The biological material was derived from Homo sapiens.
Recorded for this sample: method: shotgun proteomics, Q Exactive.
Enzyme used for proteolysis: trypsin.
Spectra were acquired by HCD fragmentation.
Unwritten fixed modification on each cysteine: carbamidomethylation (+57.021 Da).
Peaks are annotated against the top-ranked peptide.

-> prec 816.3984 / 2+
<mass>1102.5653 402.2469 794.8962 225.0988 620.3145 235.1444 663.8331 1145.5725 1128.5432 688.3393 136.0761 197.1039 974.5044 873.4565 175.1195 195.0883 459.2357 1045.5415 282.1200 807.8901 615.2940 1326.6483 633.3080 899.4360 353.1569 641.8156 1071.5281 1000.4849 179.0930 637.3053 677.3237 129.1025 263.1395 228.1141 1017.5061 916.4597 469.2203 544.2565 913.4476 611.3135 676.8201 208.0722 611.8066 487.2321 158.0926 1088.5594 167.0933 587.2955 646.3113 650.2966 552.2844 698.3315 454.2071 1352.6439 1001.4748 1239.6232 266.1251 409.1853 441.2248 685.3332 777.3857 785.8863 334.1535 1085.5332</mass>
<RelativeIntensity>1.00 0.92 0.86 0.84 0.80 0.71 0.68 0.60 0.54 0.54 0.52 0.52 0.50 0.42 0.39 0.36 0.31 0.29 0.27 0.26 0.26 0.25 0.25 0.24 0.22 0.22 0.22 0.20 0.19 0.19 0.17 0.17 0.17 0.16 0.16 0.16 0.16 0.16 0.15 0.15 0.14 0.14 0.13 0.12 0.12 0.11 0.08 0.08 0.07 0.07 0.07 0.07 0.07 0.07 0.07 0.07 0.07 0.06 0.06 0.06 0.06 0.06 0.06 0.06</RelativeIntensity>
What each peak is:
y_1: 175.1195
y_3: 402.2469
y_6: 688.3393
y_8: 873.4565
y_9: 974.5044
y_10: 1045.5415
y_11: 1102.5653
y_12: 1239.6232
y_12++: 620.3145
y_13: 1326.6483
y_13++: 663.8331
b_10: 1001.4748
y_1-NH3: 158.0926
y_11-NH3: 1085.5332
y_12-H2O++: 611.3135
y_12-NH3++: 611.8066
precursor-NH3++: 807.8901
int. HG-CO: 167.0933
int. HG: 195.0883
int. SH-CO: 197.1039
int. SH: 225.0988
int. HGA: 266.1251
int. SHG: 282.1200
int. SHGA: 353.1569
Y immonium: 136.0761
What it could be:
1. (+43.01)-YVSHGATGKGNDQVR: strong
2. YVSHGATGK(+43.01)GNDQVR: very weak
The site of the modification is ambiguous.
Chemical formula: C67H106N24O24
Calculated monoisotopic mass: 1630.7812 Da
Precursor error: +0.7 ppm
Matched intensity: 55%
Bond coverage: 10 of 14
Protein match: Argininosuccinate synthase (ASS1, P00966)
Residues: 113-127
Order taken from the database: Y1-V2, G8-K9, N11-D12, Q13-V14